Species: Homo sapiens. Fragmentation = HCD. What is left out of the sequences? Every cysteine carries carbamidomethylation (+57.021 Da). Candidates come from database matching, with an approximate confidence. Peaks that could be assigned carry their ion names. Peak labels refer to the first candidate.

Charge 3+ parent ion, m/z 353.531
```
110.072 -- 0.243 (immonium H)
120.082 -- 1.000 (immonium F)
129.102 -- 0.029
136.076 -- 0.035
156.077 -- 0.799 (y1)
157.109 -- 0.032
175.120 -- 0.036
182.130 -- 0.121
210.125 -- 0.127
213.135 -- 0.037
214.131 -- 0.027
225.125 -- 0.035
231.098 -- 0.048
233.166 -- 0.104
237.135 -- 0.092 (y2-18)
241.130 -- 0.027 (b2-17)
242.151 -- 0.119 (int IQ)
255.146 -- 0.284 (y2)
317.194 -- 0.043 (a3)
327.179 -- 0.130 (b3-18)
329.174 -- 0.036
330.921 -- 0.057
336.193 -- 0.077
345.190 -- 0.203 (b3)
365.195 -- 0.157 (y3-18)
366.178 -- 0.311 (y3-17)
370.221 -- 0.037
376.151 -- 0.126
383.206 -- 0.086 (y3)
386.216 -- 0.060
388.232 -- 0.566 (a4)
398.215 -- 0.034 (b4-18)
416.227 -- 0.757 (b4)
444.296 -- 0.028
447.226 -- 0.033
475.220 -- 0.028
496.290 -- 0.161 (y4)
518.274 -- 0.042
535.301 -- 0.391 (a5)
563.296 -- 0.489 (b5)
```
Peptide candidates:
1. RTSAFIQVH [secure, 99%]
Modified residues: none
Formula: C47H75N15O13
Intensity explained: 84%
Source protein: Upstream-binding protein 1 (UBP1, Q9NZI7)
Location: 179-187
Protein's organism: Homo sapiens
Neutral mass: 1057.571 Da